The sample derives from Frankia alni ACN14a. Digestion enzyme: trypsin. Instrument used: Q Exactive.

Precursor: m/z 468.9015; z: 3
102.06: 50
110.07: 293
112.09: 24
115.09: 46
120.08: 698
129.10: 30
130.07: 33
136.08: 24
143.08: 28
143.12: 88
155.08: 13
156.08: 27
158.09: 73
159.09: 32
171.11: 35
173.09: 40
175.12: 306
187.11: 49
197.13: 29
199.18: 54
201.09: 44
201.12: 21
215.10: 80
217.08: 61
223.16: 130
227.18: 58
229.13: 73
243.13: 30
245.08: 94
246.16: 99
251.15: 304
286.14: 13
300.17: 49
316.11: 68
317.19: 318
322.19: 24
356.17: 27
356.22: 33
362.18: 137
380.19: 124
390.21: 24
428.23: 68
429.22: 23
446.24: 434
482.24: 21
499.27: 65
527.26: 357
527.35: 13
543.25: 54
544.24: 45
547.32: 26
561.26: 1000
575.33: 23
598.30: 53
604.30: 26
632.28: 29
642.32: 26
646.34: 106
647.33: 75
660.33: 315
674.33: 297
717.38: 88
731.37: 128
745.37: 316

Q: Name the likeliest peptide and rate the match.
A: {"HLEFFAVDEAAR": "99%"}

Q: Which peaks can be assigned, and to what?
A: 102.06 = imm E | 110.07 = imm H | 112.09 = imm R-17 | 115.09 = internal-AA-28 | 120.08 = imm F | 143.08 = internal-AA | 143.12 = internal-AV-28 | 158.09 = y1-17 | 171.11 = internal-AV | 173.09 = internal-EA-28 | 175.12 = y1 | 187.11 = internal-VD-28 | 201.09 = internal-EA | 215.10 = internal-VD | 217.08 = internal-DE-28 | 223.16 = a2 | 229.13 = y2-17 | 243.13 = internal-LE | 245.08 = internal-DE | 246.16 = y2 | 251.15 = b2 | 286.14 = internal-AVD | 300.17 = y3-17 | 316.11 = internal-DEA | 317.19 = y3 | 362.18 = b3-18 | 380.19 = b3 | 390.21 = internal-LEF | 428.23 = y4-18 | 446.24 = y4 | 499.27 = a4 | 527.26 = b4 | 543.25 = y5-18 | 544.24 = y5-17 | 561.26 = y5 | 642.32 = y6-18 | 646.34 = a5 | 660.33 = y6 | 674.33 = b5 | 717.38 = a6 | 731.37 = y7 | 745.37 = b6

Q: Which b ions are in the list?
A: b2, b3, b4, b5 and b6.